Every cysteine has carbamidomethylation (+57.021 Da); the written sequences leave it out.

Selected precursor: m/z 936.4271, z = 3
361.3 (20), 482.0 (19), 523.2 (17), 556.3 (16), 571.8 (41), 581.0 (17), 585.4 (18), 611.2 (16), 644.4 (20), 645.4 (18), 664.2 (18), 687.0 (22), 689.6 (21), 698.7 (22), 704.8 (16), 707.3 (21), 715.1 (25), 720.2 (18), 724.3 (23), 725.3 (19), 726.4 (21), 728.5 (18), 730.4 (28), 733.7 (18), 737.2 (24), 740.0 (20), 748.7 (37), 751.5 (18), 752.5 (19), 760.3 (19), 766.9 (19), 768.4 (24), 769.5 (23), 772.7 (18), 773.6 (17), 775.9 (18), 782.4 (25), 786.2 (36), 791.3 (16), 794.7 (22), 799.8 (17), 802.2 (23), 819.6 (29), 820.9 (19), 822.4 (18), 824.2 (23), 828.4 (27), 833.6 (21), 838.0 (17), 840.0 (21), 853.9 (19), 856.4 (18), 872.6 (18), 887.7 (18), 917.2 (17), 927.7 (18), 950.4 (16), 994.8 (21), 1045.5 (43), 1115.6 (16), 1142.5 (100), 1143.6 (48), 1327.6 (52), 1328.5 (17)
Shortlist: {"AEGSLHSSPAGPSSSKGQPPAEEEEGER": "highly likely, 90%"}
Mods: none | Monoisotopic mass: 2806.2642 Da | Error: -1.7 ppm | Explained intensity: 30% | Backbone bonds with an ion: 6 of 27
Fragment annotation: y3 (361.3); y10^2 (571.8); y13^2 (728.5); y6-H2O or b23^3 (730.4); y6 (748.7); b8-H2O (751.5); b18^2 (833.6); y9 (1045.5); y10 (1142.5); y10 13C (1143.6); y12 (1327.6); y12 13C (1328.5)

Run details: The analysed material came from Mus musculus. Enzyme used for proteolysis: trypsin. MS2 resolution: low (0.5 m/z tolerance).